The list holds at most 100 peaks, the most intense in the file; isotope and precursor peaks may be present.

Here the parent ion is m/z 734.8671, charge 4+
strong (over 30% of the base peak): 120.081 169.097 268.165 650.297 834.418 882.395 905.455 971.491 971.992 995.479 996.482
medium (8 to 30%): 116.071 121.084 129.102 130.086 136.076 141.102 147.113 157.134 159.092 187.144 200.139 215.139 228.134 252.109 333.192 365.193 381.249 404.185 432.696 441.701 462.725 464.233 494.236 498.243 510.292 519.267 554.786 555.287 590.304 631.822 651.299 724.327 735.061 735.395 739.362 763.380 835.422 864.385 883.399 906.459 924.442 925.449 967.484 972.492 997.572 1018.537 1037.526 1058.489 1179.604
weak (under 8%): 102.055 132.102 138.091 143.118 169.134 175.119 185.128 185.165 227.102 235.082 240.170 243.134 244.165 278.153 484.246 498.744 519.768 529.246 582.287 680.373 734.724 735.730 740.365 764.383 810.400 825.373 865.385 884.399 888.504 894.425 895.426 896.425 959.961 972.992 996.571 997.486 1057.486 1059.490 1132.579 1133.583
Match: NHLETETGIPAVIENDANIAALGEMWK [0.99]
Mods: none
Chemical formula: C128H202N34O43S
Monoisotopic mass: 2935.4386 Da
Error: +0.2 ppm
Matched intensity: 69%
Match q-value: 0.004
Source protein: Glucokinase (glcK, P54495)
Protein positions: 97-123
Measured neutral mass: 2935.439 Da
Fragment annotation:
102.055 imm(E)
129.102 y1-H2O
130.086 y1-NH3
141.102 int. PA-CO
147.113 y1
157.134 int. IA-CO
159.092 imm(W)
169.097 int. PA
185.128 int. IA
200.139 int. NI-CO
215.139 int. LE-CO
228.134 int. NI
235.082 b2-NH3
243.134 int. LE
252.109 b2
268.165 int. GIP
333.192 y2
365.193 b3
381.249 int. IPAV
404.185 b7-H2O++
432.696 b8-H2O++
441.701 b8++
464.233 y3
494.236 b4
498.243 b9++
498.744 b9++ isotope
510.292 int. PAVIE
582.287 b11++
631.822 b12++
650.297 y5
651.299 y5 isotope
724.327 b6
763.380 y6
764.383 y6 isotope
825.373 b7
834.418 y7
835.422 y7 isotope
864.385 b8-H2O
865.385 b8-H2O isotope
882.395 b8
883.399 b8 isotope
884.399 b8 2nd isotope
894.425 b17-NH3++
905.455 y8
906.459 y8 isotope
959.961 b18++
967.484 a9
971.491 y18++
971.992 y18++ isotope
972.492 y18++ 2nd isotope
972.992 y18++ 3rd isotope
995.479 b9
996.482 b9 isotope
997.486 b9 2nd isotope
1018.537 y9
1132.579 y10
1133.583 y10 isotope

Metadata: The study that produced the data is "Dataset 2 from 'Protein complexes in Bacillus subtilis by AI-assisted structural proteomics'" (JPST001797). The sample material stems from Bacillus subtilis subsp. subtilis str. 168. Experimental condition: strain: 168; material: cell debris (insoluble fraction); treatment: in-cell crosslinking with DSSO; fraction: SCX 5, SEC 7. Enzyme used for proteolysis: trypsin. MS used: Q Exactive HF.